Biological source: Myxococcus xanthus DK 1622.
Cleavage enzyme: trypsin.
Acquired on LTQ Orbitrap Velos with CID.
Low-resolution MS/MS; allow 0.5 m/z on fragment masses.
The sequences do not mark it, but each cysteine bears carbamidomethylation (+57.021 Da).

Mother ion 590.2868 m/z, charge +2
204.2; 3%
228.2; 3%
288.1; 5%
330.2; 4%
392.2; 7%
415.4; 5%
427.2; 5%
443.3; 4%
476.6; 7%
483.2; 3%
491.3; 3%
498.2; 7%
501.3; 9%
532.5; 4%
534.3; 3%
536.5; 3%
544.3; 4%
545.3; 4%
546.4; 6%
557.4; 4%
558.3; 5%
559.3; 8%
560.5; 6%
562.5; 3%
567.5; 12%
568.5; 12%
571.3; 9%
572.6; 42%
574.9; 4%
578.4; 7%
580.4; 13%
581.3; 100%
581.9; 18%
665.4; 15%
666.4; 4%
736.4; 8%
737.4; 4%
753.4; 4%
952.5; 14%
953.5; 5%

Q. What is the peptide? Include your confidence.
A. QVSEASSVGMGK
Match probability: 99%

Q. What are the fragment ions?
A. y2 = 204.2, b2 = 228.2, y4 = 392.2, b4-NH3 = 427.2, y5 = 491.3, b5-NH3 = 498.2, y6 = 578.4, prec-H2O^2 = 581.3, y7 = 665.4, y7 M+1 = 666.4, y8 = 736.4, y8 M+1 = 737.4, y10 = 952.5, y10 M+1 = 953.5